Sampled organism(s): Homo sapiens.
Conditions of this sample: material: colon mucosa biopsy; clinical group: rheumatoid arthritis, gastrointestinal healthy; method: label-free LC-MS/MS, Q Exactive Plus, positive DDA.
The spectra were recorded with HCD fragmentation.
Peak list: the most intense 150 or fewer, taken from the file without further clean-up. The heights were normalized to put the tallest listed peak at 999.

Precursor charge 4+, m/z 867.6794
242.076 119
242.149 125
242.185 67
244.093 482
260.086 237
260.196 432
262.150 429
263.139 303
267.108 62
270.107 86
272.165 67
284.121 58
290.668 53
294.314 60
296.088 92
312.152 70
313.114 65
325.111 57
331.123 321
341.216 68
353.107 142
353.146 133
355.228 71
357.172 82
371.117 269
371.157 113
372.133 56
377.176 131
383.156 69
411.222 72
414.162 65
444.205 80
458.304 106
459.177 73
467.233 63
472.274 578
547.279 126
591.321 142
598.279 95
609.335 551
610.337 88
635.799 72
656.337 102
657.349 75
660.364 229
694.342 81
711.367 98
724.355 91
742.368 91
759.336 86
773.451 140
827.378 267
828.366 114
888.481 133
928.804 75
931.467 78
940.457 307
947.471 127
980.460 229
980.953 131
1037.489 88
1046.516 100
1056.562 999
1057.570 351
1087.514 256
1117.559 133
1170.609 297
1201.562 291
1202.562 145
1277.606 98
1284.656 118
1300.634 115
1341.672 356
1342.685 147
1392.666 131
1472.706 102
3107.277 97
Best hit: FVATDLDTGRPSTTVRYVM(+15.99)GNNPADLLAVDSR 90%
Modifications: oxidation on M19 | Theoretical neutral mass: 3466.7151 Da | Precursor error: -7.7 ppm | Share of listed intensity explained: 28% | Bonds covered: 10 of 31 | From protein: Desmoglein-1 (DSG1, Q02413) | Organism: Homo sapiens | Residues whose order the peaks leave open: F1-M19, P23-A24, A28-V29, S31-R32
Assigned peaks:
262.150 y2
377.176 y3
547.279 y5
660.364 y6
773.451 y7
888.481 y8
1056.562 y10
1170.609 y11
1284.656 y12
1341.672 y13
284.121 int(PAD)
1057.570 y10 13C
1342.685 y13 13C